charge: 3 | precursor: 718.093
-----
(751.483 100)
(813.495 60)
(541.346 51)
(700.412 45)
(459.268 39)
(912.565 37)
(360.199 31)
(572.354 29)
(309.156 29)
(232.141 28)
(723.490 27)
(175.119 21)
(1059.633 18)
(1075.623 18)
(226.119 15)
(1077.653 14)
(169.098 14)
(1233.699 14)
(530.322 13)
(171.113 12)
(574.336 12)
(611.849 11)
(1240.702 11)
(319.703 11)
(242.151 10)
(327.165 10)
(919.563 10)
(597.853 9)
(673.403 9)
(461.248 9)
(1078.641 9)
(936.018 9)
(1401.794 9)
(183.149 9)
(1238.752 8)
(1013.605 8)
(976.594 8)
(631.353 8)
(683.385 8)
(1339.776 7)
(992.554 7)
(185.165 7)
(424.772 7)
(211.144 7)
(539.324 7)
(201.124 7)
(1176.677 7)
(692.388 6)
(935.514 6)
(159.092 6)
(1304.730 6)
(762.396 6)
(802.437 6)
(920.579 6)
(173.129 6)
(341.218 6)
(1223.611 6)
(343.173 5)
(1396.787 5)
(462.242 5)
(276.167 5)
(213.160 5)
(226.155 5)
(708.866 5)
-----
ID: RVTLAPLPAGTYVLQLVQGR (prob. 0.99)
PTMs: none | Molecular formula: C98H166N28O26 | Cleavages seen: 15 of 19 | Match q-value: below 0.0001 | Source protein: Alpha-2-macroglobulin (MXAN_0585, Q1DES0) | Residues: 183-202 | Organism: Myxococcus xanthus | Order taken from the database: R1-A5
Ion assignments:
169.10  internal AP
173.13  internal VT-CO
175.12  y1
183.15  internal PL-CO
185.17  internal VL-CO
201.12  internal VT
211.14  internal PL
213.16  internal VL
226.12  internal PAG
232.14  y2
242.15  internal LQ
319.70  b6++
327.17  internal PAGT
341.22  internal VLQ
343.17  y3-NH3
360.20  y3
424.77  b8++
459.27  y4
530.32  b11-H2O++
539.32  b11++
541.35  b5
572.35  y5
611.85  b12-H2O++
683.39  y6-NH3
692.39  y13-H2O++
700.41  y6
723.49  a7
751.48  b7
813.50  y7
912.57  y8
976.59  b10
1059.63  b11-H2O
1075.62  y9
1176.68  y10
1233.70  y11
1240.70  b12
1304.73  y12
1339.78  b13
1401.79  y13

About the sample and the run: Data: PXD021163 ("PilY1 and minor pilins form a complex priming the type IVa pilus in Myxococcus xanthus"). Derived from Myxococcus xanthus DK 1622. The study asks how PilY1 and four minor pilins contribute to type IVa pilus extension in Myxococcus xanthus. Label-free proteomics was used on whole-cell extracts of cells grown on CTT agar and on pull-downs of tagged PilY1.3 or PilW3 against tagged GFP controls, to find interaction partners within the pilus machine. Experimental condition: strain: DK1622 derivative. The proteins underwent trypsin digestion. Spectra were acquired on Q Exactive.